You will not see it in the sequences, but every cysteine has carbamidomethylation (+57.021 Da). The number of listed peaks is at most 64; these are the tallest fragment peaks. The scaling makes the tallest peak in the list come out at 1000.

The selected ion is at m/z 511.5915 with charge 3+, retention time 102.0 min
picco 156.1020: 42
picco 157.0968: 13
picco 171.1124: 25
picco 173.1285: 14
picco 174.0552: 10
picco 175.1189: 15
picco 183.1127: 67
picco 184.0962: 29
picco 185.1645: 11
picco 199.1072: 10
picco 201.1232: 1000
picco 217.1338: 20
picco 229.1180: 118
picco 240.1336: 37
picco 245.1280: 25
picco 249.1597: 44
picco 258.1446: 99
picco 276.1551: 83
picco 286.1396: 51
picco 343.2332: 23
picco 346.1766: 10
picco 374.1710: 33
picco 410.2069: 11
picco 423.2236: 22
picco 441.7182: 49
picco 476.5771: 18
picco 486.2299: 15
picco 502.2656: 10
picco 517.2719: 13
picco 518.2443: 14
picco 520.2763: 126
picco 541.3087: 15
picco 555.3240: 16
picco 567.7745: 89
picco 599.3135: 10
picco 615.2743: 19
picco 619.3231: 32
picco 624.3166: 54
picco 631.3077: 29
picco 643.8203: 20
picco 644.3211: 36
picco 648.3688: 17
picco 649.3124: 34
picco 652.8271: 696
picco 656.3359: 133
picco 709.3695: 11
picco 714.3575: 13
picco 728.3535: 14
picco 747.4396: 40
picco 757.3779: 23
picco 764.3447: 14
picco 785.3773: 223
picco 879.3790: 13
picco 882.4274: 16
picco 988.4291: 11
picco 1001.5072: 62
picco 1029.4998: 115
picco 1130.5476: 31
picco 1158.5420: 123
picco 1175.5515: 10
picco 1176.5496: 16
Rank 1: DLGLVRDDEPFEK
Assignment confidence: high
Formula: C67H105N17O24
Backbone bonds with an ion: 11 of 12
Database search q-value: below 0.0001
Species: Aquifex aeolicus
Marked peaks: {"int. LG": 171.11, "a2": 201.12, "int. PF-CO": 217.13, "b2": 229.12, "int. PF": 245.13, "a3": 258.14, "y2": 276.16, "b3": 286.14, "int. EPF": 374.17, "y3": 423.22, "int. VRDD": 486.23, "y4-H2O": 502.27, "y8 2+": 518.24, "y4": 520.28, "y9 2+": 567.77, "y10 2+": 624.32, "y5-H2O": 631.31, "y11-H2O 2+": 643.82, "y5": 649.31, "y11 2+": 652.83, "y12 2+": 709.37, "y6": 764.34, "y7": 879.38}

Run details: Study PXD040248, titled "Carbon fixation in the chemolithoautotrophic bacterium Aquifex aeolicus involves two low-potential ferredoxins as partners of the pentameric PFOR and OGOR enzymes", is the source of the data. The sample originates from Aquifex aeolicus. Conditions of this sample: strain: VF5; material: cells; medium: SME mineral medium with thiosulfate under H2/CO2; time: late exponential phase; extract: total protein extract (5% SDS), S-Trap digestion. Protease used: trypsin. MS2 spectra: HCD, acquired on Q Exactive.